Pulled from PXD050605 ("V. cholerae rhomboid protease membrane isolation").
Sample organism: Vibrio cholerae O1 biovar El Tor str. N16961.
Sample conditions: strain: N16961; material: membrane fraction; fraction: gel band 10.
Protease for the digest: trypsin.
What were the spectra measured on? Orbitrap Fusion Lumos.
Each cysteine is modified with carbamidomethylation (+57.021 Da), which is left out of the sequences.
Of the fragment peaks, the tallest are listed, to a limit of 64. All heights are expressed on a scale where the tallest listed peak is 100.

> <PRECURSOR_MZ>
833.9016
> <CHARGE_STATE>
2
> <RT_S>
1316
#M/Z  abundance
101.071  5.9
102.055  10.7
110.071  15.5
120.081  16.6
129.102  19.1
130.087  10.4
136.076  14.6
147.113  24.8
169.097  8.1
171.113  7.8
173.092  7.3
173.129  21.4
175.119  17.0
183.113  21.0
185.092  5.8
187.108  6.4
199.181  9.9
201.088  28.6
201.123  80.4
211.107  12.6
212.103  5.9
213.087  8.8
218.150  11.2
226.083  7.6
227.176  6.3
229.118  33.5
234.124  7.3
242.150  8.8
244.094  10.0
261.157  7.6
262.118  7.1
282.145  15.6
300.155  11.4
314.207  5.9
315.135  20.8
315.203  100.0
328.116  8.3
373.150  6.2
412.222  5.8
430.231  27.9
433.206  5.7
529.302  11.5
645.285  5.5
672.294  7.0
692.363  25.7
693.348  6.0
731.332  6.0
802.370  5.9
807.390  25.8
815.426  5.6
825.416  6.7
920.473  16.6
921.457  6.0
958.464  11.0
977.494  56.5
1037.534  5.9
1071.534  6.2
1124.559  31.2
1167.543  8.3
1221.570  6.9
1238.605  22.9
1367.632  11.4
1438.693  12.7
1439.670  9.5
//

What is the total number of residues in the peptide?
Residues: 15.

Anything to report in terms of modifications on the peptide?
No modification to report.

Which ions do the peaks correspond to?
{"147.113": "y_1", "218.150": "y_2", "315.203": "y_3", "430.231": "y_4", "529.302": "y_5", "692.363": "y_6", "807.390": "y_7", "920.473": "y_8", "977.494": "y_9", "1124.559": "y_10", "1238.605": "y_11", "1438.693": "y_13", "229.118": "b_2", "300.155": "b_3", "129.102": "y_1-H2O", "130.087": "y_1-NH3", "412.222": "y_4-H2O", "1221.570": "y_11-NH3", "211.107": "b_2-H2O", "282.145": "b_3-H2O", "672.294": "b_6-H2O", "102.055": "a_1", "201.123": "a_2", "169.097": "internal-PA", "171.113": "internal-VA", "173.092": "internal-AE-CO", "185.092": "internal-DP-CO", "201.088": "internal-AE", "213.087": "internal-DP", "226.083": "internal-EN-H2O", "234.124": "internal-NF-CO", "244.094": "internal-EN", "262.118": "internal-NF", "433.206": "internal-FGLD", "120.081": "Imm-F", "136.076": "Imm-Y"}

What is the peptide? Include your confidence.
EVAENFGLDYVDPAK (0.99)

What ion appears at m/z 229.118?
The peak at m/z 229.118 is b_2: the first 2 residues (EV), charge 1+.

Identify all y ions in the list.
y1, y2, y3, y4, y5, y6, y7, y8, y9, y10, y11 and y13.

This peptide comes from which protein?
Alanine dehydrogenase (VC_1905, Q9KQU3), residues 354 to 368.

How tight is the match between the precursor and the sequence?
Error 0.0 ppm vs. calculated m/z 833.9016.